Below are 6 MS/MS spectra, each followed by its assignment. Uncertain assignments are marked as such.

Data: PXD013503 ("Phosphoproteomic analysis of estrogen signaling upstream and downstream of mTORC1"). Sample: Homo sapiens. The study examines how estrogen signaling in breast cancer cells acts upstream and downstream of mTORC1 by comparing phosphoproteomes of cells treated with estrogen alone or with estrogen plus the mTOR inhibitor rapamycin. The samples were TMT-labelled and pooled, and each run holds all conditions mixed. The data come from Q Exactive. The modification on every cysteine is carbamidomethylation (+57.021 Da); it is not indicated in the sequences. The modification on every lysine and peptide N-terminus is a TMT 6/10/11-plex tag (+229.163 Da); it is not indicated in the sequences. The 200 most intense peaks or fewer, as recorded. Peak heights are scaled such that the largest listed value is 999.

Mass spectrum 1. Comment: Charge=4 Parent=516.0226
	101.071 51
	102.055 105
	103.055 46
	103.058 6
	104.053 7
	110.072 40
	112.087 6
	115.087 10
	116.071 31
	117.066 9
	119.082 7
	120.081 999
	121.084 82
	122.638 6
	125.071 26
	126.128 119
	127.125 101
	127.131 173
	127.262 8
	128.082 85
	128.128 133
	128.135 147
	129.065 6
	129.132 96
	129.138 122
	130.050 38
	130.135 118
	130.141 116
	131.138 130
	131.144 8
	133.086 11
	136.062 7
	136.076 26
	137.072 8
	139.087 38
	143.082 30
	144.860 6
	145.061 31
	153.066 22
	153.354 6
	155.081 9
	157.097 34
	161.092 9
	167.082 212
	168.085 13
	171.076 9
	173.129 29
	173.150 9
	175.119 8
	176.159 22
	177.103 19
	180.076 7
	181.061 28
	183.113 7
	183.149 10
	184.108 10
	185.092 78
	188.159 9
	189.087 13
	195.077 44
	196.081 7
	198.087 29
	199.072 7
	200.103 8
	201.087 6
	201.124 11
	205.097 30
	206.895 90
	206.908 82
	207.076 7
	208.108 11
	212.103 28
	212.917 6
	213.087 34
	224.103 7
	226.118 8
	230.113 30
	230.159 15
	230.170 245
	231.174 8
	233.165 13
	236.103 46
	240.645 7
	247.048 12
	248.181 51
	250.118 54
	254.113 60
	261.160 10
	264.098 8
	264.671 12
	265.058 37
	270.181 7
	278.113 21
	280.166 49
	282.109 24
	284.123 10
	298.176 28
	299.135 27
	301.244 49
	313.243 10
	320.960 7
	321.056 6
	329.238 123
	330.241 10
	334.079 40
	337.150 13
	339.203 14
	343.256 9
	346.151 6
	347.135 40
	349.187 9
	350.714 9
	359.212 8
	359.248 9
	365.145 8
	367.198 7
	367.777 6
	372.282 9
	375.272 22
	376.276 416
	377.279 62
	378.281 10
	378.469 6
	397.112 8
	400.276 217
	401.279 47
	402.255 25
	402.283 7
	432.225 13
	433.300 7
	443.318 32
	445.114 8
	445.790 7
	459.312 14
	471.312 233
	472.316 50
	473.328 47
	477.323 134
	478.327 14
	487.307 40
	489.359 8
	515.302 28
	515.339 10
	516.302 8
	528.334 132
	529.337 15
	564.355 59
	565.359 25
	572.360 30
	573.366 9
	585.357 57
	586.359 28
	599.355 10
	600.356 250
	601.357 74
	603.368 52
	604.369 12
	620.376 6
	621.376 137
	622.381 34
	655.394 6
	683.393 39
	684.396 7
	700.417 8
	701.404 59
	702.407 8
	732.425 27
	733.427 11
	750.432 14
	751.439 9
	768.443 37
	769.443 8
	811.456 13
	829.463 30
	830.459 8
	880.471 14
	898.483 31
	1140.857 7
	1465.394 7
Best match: VAAETQS(ph)PSLFGSTK
Match confidence: probable, 85%
Not ruled out: VAAETQSPS(ph)LFGSTK (unlikely, 15%)
Ions assigned for the first candidate:
y1: 376.276
y2: 477.323
y3: 564.355
y4: 621.376
y5: 768.443
b1: 329.238
b2: 400.276
b3: 471.312
b4: 600.356
b5: 701.404
b6: 829.463
y1-NH3: 359.248
y2-H2O: 459.312
y2-H2O++: 230.159
y4-H2O: 603.368
y5-H2O: 750.432
b5-H2O: 683.393
b6-H2O: 811.456
b7-H3PO4: 898.483
a1: 301.244
a2: 372.282
a3: 443.318
a4: 572.360
internal AA-CO: 115.087
internal GS-CO: 117.066
internal AA: 143.082
internal GS: 145.061
internal PS-CO: 157.097
internal ST-CO: 161.092
internal PS-H2O: 167.082
internal ST-H2O: 171.076
internal SL-CO: 173.129
internal FG-CO: 177.103
internal SL-H2O: 183.113
internal PS: 185.092
internal ST: 189.087
internal AE: 201.087
internal SL: 201.124
internal FG: 205.097
internal TQ-H2O: 212.103
internal TQ: 230.113
internal LF-CO: 233.165
internal S(ph)P-H2O: 247.048
internal LF: 261.160
internal S(ph)P: 265.058
internal PSL-H2O: 280.166
internal PSL: 298.176
internal TQS(ph): 397.112
imm. Q: 101.071
imm. E: 102.055
imm. F: 120.081
cleaved tag: 230.170
reporter: 126.128
reporter: 127.125
reporter: 127.131
reporter: 128.128
reporter: 128.135
reporter: 129.132
reporter: 129.138
reporter: 130.135
reporter: 130.141
reporter: 131.138
reporter: 131.144
imm. E iso1: 103.058
imm. F iso1: 121.084
internal PS-H2O iso1: 168.085
cleaved tag iso1: 231.174
b1 iso1: 330.241
y1 iso1: 377.279
y1 iso2: 378.281
b2 iso1: 401.279
b2 iso2: 402.283
b3 iso1: 472.316
y2 iso1: 478.327
y3 iso1: 565.359
a4 iso1: 573.366
b4 iso1: 601.357
y4-H2O iso1: 604.369
y4 iso1: 622.381
b5-H2O iso1: 684.396
b5 iso1: 702.407
y5-H2O iso1: 751.439
y5 iso1: 769.443
b6 iso1: 830.459

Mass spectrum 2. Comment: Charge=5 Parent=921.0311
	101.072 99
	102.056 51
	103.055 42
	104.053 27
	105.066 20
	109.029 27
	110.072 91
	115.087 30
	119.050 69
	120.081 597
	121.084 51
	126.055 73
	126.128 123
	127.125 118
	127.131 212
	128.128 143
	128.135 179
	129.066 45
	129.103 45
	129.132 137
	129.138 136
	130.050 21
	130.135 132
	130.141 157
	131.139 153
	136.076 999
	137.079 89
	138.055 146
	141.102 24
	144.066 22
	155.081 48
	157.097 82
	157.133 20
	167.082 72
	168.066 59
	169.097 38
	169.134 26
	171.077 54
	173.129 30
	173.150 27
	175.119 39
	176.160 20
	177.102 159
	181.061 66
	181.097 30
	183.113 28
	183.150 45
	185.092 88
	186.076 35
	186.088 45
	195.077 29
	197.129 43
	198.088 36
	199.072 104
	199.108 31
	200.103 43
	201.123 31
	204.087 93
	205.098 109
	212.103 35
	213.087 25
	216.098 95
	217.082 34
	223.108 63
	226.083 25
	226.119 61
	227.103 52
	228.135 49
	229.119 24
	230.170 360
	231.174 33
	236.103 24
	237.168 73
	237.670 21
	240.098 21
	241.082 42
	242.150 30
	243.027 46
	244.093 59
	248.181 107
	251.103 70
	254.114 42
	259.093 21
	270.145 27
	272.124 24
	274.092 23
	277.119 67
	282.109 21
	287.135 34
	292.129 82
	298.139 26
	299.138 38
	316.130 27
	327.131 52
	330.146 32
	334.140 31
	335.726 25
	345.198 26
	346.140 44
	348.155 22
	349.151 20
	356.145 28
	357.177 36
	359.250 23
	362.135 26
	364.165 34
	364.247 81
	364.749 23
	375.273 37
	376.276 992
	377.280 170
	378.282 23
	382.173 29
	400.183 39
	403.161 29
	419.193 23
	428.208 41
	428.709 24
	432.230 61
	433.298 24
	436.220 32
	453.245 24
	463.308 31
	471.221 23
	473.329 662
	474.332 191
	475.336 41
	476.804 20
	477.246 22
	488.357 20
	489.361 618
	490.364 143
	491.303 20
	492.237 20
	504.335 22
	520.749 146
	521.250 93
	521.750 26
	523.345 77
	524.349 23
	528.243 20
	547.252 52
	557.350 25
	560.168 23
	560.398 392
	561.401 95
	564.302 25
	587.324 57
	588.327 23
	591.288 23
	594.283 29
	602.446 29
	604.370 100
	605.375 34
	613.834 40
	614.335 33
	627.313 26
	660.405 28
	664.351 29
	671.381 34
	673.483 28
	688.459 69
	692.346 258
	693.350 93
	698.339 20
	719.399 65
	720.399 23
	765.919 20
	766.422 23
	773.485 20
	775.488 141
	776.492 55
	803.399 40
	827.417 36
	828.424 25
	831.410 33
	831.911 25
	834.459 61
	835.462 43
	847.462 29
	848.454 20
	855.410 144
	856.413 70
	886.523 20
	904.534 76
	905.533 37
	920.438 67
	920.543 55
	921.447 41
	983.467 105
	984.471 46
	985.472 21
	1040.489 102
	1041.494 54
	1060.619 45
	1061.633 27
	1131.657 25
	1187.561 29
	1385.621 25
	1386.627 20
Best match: no reliable match

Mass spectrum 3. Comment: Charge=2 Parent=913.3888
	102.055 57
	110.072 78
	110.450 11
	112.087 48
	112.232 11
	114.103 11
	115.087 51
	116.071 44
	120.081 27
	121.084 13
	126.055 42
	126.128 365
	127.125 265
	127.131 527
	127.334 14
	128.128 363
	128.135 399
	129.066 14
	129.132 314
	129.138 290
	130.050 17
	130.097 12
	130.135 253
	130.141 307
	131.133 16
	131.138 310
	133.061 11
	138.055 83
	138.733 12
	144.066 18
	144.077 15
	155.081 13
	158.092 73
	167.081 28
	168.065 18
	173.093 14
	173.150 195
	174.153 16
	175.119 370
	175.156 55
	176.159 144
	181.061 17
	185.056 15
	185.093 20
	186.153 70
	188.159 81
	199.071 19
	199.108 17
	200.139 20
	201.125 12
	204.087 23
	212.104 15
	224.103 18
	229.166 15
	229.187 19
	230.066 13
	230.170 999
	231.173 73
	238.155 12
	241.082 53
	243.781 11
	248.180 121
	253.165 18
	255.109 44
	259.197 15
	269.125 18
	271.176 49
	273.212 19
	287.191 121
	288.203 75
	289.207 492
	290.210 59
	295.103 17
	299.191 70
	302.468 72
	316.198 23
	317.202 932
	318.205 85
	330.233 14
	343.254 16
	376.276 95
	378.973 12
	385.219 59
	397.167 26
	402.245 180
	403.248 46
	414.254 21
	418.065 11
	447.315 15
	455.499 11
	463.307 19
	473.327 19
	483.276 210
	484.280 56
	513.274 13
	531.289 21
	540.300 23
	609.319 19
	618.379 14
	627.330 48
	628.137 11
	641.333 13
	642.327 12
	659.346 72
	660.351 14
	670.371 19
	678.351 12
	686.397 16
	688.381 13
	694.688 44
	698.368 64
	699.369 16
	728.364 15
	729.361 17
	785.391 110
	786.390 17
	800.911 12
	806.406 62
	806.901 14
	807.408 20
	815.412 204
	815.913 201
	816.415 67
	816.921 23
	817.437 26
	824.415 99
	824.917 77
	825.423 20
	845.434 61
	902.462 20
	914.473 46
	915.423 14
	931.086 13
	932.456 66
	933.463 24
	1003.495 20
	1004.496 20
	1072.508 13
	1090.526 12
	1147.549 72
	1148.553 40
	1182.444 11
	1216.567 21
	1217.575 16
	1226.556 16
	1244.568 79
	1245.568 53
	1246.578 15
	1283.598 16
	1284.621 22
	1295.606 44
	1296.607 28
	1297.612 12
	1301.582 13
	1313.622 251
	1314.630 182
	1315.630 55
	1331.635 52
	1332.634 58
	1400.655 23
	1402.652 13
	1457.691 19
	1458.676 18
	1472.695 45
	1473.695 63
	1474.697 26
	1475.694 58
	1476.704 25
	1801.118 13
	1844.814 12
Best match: S(ph)PSGSAFGS(ph)QENLR
Match confidence: possible, 50%
Not ruled out: SPS(ph)GSAFGS(ph)QENLR (possible, 45%)
Ions assigned for the first candidate:
y1: 175.119
y2: 288.203
y3: 402.245
y4: 531.289
y5: 659.346
b1: 397.167
y1-NH3: 158.092
y2-NH3: 271.176
y3-NH3: 385.219
y4-H2O: 513.274
y5-H2O: 641.333
y5-NH3: 642.327
y6-H3PO4: 728.364
y7-H3PO4: 785.391
y8-H3PO4: 932.456
y9-H3PO4: 1003.495
y10-H3PO4: 1090.526
y11-H3PO4: 1147.549
y13-H3PO4: 1331.635
b3-H3PO4: 483.276
b4-H3PO4: 540.300
b5-H3PO4: 627.330
b6-H3PO4: 698.368
b7-H3PO4: 845.434
b8-H3PO4: 902.462
imm. E: 102.055
imm. R-NH3: 112.087
imm. F: 120.081
cleaved tag: 230.170
reporter: 126.128
reporter: 127.125
reporter: 127.131
reporter: 128.128
reporter: 128.135
reporter: 129.132
reporter: 129.138
reporter: 130.135
reporter: 130.141
reporter: 131.133
reporter: 131.138
cleaved tag iso1: 231.173
y3 iso1: 403.248
b3-H3PO4 iso1: 484.280
y5 iso1: 660.351
b6-H3PO4 iso1: 699.369
y7-H3PO4 iso1: 786.390
y8-H3PO4 iso1: 933.463
y9-H3PO4 iso1: 1004.496
y11-H3PO4 iso1: 1148.553
y13-H3PO4 iso1: 1332.634

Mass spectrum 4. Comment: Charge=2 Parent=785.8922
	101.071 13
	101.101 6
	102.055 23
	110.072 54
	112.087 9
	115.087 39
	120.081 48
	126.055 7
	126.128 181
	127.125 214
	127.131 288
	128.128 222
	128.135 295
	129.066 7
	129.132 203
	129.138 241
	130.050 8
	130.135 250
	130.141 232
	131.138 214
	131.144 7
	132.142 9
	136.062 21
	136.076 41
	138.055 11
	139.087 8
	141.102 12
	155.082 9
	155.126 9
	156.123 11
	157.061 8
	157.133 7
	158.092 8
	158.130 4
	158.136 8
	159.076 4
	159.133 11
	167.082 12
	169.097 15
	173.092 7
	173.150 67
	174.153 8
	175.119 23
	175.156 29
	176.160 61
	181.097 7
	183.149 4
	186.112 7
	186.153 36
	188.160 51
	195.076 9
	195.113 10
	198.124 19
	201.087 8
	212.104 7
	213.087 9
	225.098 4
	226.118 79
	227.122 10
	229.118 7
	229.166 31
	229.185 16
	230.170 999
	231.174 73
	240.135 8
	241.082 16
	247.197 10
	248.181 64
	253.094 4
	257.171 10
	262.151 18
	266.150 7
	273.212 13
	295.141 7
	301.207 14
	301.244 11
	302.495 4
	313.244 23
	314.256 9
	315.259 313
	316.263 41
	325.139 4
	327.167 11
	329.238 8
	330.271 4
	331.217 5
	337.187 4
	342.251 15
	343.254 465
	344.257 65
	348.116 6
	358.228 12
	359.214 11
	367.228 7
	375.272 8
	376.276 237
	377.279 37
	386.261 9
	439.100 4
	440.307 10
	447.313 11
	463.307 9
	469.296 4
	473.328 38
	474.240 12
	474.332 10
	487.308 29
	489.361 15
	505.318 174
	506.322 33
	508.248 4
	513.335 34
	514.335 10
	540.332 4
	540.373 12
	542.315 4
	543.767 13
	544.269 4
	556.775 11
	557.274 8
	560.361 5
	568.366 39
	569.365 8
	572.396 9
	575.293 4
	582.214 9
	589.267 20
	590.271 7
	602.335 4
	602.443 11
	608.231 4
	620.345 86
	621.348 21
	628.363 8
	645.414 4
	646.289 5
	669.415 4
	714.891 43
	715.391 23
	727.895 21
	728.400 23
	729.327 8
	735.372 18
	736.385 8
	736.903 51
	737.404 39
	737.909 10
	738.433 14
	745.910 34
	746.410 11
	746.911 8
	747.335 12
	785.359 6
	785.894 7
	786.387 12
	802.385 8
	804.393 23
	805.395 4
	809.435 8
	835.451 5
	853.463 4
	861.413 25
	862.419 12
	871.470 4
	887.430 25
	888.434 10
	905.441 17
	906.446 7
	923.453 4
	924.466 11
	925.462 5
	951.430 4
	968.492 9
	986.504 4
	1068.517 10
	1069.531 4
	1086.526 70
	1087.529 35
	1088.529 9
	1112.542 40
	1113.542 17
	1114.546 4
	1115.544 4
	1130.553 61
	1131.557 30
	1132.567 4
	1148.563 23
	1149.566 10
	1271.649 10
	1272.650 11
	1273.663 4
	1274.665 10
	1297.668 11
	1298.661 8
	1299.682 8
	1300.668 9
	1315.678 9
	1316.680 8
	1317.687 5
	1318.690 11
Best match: LPQTS(ph)DDEK
Match confidence: likely, 75%
Not ruled out: LPQT(ph)SDDEK (unlikely, 20%)
Ions assigned for the first candidate:
y1: 376.276
y2: 505.318
y3: 620.345
y4: 735.372
b1: 343.254
b2: 440.307
b3: 568.366
b4: 669.415
b6: 951.430
y2-H2O: 487.308
y3-H2O: 602.335
y5-H3PO4: 804.393
y6-H3PO4: 905.441
y8-H3PO4: 1130.553
b5-H3PO4: 738.433
b6-H3PO4: 853.463
b7-H3PO4: 968.492
a1: 315.259
a3: 540.373
a6: 923.453
p-H3PO4++: 736.903
p++: 785.894
internal PQT: 327.167
imm. Q: 101.071
imm. E: 102.055
cleaved tag: 230.170
reporter: 126.128
reporter: 127.125
reporter: 127.131
reporter: 128.128
reporter: 128.135
reporter: 129.132
reporter: 129.138
reporter: 130.135
reporter: 130.141
reporter: 131.138
reporter: 131.144
reporter iso1: 132.142
cleaved tag iso1: 231.174
a1 iso1: 316.263
b1 iso1: 344.257
y1 iso1: 377.279
y2 iso1: 506.322
b3 iso1: 569.365
y3 iso1: 621.348
y4 iso1: 736.385
p-H3PO4++ iso1: 737.404
p-H3PO4++ iso2: 737.909
p++ iso1: 786.387
y5-H3PO4 iso1: 805.395
y6-H3PO4 iso1: 906.446
y8-H3PO4 iso1: 1131.557
y8-H3PO4 iso2: 1132.567

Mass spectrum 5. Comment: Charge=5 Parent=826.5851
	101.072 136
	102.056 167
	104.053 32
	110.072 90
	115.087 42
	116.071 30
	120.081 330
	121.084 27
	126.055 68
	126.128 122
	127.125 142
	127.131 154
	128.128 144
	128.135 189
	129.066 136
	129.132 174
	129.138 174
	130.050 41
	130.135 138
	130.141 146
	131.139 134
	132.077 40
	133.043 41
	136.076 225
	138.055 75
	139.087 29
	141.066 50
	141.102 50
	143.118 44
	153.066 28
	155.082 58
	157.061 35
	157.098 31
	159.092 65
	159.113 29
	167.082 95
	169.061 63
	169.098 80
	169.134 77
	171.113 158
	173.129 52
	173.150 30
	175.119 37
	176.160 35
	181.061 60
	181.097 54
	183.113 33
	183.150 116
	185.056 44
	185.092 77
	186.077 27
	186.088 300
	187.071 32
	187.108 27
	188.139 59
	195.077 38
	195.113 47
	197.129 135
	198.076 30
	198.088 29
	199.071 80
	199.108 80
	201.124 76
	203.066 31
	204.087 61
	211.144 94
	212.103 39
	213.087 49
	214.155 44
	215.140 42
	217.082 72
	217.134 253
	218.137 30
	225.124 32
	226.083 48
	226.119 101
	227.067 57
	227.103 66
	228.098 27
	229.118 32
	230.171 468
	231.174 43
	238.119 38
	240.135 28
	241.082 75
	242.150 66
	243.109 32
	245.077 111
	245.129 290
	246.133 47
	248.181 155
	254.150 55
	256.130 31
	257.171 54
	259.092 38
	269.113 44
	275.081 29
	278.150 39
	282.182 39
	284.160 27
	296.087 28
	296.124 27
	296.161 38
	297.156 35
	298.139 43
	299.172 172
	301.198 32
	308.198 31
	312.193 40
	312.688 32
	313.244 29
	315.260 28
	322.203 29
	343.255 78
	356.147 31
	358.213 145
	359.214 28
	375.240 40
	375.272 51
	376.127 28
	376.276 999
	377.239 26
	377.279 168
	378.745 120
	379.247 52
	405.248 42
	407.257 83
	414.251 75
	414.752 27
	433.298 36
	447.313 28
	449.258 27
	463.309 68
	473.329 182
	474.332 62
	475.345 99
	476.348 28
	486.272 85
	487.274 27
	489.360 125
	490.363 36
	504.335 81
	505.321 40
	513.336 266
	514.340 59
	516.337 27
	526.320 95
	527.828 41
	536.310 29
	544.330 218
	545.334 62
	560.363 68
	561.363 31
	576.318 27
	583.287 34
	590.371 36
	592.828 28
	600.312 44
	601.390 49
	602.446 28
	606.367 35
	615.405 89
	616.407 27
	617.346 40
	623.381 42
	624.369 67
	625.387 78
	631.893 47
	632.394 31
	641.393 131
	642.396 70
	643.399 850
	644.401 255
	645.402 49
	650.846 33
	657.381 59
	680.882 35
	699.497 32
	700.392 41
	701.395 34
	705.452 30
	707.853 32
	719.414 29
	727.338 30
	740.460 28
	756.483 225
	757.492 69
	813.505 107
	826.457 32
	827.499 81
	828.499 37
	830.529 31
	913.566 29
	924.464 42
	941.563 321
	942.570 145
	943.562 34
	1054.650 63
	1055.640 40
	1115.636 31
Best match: unassigned

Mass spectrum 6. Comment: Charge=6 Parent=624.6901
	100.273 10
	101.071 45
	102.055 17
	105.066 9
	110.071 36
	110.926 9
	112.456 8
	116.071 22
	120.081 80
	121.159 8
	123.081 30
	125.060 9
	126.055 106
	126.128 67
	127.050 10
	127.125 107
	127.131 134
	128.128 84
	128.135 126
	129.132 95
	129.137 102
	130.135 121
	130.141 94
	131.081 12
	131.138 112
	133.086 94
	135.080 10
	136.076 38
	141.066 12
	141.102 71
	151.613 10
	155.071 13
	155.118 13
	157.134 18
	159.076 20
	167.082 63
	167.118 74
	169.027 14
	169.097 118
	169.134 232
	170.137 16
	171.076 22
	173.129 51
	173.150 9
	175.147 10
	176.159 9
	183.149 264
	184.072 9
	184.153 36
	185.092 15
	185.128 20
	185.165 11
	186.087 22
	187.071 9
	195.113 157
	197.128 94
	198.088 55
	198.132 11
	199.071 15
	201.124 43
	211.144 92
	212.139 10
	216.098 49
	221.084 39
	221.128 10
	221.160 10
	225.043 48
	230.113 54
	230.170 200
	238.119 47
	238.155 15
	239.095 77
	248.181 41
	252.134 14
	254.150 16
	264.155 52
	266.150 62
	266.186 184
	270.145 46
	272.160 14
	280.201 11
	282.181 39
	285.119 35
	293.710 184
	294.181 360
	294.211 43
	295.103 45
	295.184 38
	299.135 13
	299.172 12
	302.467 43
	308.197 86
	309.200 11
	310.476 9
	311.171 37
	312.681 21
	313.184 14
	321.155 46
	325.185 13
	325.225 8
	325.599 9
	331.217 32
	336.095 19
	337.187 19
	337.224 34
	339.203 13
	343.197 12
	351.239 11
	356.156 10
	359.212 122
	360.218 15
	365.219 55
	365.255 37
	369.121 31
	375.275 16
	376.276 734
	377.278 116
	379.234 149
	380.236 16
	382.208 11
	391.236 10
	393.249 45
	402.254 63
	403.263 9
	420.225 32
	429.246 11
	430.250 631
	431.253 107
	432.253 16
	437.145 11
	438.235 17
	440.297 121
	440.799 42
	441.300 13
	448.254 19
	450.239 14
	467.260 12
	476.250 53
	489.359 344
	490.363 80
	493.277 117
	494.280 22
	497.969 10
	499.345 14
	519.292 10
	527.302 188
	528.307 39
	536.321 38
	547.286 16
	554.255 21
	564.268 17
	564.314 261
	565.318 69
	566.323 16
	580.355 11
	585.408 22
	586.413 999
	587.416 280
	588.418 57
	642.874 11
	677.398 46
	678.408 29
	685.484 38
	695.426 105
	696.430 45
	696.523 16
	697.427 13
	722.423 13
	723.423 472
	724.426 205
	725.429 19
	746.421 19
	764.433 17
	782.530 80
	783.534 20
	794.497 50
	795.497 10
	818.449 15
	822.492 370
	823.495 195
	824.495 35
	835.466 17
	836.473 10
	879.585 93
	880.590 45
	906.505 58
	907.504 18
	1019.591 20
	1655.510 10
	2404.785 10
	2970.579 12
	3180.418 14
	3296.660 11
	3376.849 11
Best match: no peptide assigned